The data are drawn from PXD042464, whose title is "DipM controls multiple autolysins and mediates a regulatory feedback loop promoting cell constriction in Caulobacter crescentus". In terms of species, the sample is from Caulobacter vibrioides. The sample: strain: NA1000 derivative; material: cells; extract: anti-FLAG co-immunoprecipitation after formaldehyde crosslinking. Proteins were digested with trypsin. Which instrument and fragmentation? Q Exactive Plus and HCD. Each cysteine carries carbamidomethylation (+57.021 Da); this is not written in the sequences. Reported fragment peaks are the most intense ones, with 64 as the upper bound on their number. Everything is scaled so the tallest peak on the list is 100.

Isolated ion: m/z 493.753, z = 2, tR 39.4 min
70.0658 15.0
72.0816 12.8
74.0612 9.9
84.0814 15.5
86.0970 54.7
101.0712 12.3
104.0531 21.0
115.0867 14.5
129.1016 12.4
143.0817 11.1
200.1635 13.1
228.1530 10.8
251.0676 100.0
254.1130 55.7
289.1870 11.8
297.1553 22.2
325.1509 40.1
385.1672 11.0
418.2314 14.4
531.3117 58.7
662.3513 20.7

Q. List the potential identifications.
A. {"[Gln->pyro-Glu]-QAAAMLEAAK": "almost certain"}

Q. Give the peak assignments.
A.
m/z 84.0814: immonium K-NH3
m/z 86.0970: immonium L/I
m/z 101.0712: immonium Q
m/z 104.0531: immonium M
m/z 115.0867: int. AA-CO
m/z 129.1016: y1-H2O
m/z 143.0817: int. AA
m/z 254.1130: b3
m/z 289.1870: y3
m/z 297.1553: a4
m/z 325.1509: b4
m/z 418.2314: y4
m/z 531.3117: y5
m/z 662.3513: y6

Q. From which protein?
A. ATP synthase subunit b (atpF, Q9AB66), residues 79 to 88.

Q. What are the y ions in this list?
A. y3, y4, y5 and y6.